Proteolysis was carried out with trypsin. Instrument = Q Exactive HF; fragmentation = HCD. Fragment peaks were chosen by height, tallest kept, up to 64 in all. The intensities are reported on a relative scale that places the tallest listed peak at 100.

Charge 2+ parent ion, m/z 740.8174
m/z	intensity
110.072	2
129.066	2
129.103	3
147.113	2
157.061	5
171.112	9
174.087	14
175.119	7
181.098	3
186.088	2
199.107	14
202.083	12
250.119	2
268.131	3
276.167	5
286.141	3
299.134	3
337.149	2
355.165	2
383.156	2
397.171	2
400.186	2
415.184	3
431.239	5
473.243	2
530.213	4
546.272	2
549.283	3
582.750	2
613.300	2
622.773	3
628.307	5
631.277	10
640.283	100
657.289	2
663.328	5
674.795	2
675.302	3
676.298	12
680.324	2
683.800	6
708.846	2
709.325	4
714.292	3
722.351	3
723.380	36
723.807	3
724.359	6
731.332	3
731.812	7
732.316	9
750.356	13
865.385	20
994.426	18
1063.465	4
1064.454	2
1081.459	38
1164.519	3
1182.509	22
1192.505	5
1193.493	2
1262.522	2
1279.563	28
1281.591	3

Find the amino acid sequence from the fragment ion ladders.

The 2+ precursor ion, m/z 740.8174, has neutral mass 1479.620 Da.

Here is the y series, read from the C-terminus and starting from water plus a proton (19.018):
y1 175.119: +156.101 = R
y2 276.167: +101.048 = T
y4 549.283: +273.116 = a gap (could be C(+57.02) + L/I, or S + W, in either order)
y5 663.328: +114.045 = N
y6 750.356: +87.028 = S
y7 865.385: +115.029 = D
y8 994.426: +129.041 = E
y9 1081.459: +87.033 = S
y10 1182.509: +101.050 = T
y11 1279.563: +97.054 = P
Last y -> MH+ (whole peptide): 201.06 = a gap (could be N + S, in either order)

b series, read from the N-terminus, starting from a proton (1.007):
b2 202.083: +201.076 = a gap (could be N + S, in either order)
b3 299.134: +97.051 = P
b4 400.186: +101.052 = T

That gives <201.076>PTSEDSN<273.116>TR; these steps do not settle the rest.

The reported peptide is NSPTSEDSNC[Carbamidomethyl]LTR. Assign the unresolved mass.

201.076 Da is NS, whose residues add up to 201.075.
273.116 Da is C[Carbamidomethyl]L, whose residues add up to 273.115.
Peptide mass: 1479.626 Da (calculated).

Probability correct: 99%
Peak labels:
640.283	y11 2+
1081.459	y9
1279.563	y11
1182.509	y10
865.385	y7
994.426	y8
174.087	a2
199.107	int. PT
750.356	y6
202.083	b2
631.277	y11-H2O 2+
732.316	prec-NH3 2+
171.112	int. PT-CO
731.812	prec-H2O 2+
175.119	y1
683.800	y12 2+
276.167	y2
663.328	y5
530.213	int. PTSED
268.131	int. SPT-H2O
549.283	y4
415.184	int. PTSE
181.098	int. PT-H2O
286.141	int. SPT
299.134	b3
400.186	b4
1262.522	y11-NH3
582.750	y10-H2O 2+
383.156	b4-NH3
674.795	y12-H2O 2+